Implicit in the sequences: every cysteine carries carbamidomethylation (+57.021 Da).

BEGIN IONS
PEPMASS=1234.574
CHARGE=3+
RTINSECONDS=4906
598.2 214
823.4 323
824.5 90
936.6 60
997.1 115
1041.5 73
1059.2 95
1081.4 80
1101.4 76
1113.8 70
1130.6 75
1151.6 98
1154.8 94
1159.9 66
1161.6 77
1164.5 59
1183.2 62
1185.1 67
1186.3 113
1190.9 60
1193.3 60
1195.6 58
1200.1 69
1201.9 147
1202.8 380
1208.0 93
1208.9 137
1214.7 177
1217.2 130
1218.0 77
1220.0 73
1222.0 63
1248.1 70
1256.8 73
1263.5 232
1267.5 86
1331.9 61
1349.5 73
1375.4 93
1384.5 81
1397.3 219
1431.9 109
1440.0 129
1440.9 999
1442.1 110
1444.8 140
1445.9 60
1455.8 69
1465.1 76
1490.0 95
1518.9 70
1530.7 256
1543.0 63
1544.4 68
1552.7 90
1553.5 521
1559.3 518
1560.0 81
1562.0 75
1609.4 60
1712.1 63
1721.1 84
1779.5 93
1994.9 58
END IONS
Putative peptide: TGDSGPAGPP[+15.9949]GPP[+15.9949]GPP[+15.9949]GPP[+15.9949]GPPSGGYDFSFLPQPPQEK, unlikely
Observed mass: 3700.700 Da
Marked peaks:
* 598.2 = y5
* 823.4 = y7
* 824.5 = y7 13C
* 936.6 = y8
* 997.1 = b23 2+
* 1081.4 = y20 2+
* 1193.3 = b27 2+
* 1214.7 = y23 2+
* 1263.5 = y24 2+
* 1440.0 = b31 2+
* 1444.8 = b17
* 1445.9 = b17 13C
* 1530.7 = y30 2+
* 1552.7 = b33 2+

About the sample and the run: The sample under study is from Mus musculus. Experimental condition: strain: C57BL/6J; material: soleus muscle; treatment: hindlimb unloading. The proteins had been digested by trypsin. Instrument used: LTQ Orbitrap Elite. Low-resolution MS/MS; allow 0.5 m/z on fragment masses.